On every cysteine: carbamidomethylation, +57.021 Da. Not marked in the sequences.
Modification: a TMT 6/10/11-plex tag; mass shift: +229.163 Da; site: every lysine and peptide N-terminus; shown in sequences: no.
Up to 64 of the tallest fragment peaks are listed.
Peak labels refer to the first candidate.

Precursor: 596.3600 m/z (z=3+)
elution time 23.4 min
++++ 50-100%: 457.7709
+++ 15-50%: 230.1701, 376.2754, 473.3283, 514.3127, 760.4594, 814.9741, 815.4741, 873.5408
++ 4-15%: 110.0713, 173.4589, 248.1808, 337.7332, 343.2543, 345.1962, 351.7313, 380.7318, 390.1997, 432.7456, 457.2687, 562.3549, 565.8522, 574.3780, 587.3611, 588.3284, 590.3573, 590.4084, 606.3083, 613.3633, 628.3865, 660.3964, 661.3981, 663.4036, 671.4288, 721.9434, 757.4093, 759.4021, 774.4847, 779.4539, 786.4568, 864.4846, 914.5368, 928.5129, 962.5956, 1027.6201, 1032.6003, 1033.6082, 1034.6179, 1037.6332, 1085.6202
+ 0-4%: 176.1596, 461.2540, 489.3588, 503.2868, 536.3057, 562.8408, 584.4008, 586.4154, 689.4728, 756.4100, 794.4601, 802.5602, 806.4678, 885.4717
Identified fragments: 376.28 = y1; 562.35 = y2; 663.40 = y3; 760.46 = y4; 380.73 = y4 2+; 873.54 = y5; 1085.62 = y7; 721.94 = y8 2+; 345.20 = b1; 351.73 = b2 2+; 914.54 = b4; 457.77 = b4 2+; 1027.62 = b5; 514.31 = b5 2+; 562.84 = b6 2+; 613.36 = b7 2+; 590.36 = parent-H2O 3+; 230.17 = cleaved tag
Putative IDs: {"DKPDLPTWK": "99%"}
PTMs: only the fixed ones
Elemental formula: C75[13C]12H138N15[15N]3O21
Share of listed intensity explained: 49%
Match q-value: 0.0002
Protein: Interferon regulatory factor 3 (IRF3, Q14653)
Species: Homo sapiens
Measured neutral mass: 1786.058 Da

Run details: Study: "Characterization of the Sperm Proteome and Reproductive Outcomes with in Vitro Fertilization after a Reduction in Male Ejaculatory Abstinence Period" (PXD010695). Taxon: Homo sapiens. Conditions of this sample: material: sperm from semen; clinical group: normal. Digestion was done with trypsin. Measured on Orbitrap Fusion (HCD).